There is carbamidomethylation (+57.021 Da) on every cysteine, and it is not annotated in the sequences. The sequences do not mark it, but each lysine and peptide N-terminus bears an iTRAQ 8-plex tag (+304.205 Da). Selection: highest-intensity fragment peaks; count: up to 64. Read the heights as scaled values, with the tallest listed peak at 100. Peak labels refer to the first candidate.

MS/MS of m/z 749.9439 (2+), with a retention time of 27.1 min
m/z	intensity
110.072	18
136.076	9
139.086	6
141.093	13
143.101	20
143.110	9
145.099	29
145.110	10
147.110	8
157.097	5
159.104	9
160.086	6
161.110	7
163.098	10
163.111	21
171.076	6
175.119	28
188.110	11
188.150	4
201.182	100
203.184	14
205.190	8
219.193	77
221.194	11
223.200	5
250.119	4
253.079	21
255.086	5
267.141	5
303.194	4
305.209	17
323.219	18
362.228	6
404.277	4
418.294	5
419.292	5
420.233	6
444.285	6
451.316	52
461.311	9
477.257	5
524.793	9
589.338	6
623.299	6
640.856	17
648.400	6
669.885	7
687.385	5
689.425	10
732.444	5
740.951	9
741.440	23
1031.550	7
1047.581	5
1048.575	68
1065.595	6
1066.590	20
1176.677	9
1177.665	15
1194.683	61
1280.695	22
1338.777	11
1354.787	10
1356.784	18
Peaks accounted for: 451.316 y1, 461.311 b1, 689.425 b3, 1048.575 b6, 524.793 b6(2+), 1031.550 b6-NH3, 740.951 prec-H2O(2+), 741.440 prec-NH3(2+)
Match: RVEMLDK
Confidence: leaning
Precursor neutral mass: 1497.873 Da

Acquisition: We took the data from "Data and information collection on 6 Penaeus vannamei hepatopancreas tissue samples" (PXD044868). Source organism: Penaeus vannamei. Sample conditions: material: hepatopancreas; treatment: white spot syndrome virus infection; time: 12 h post infection. The digesting enzyme was trypsin. The instrument in this experiment was Q Exactive HF.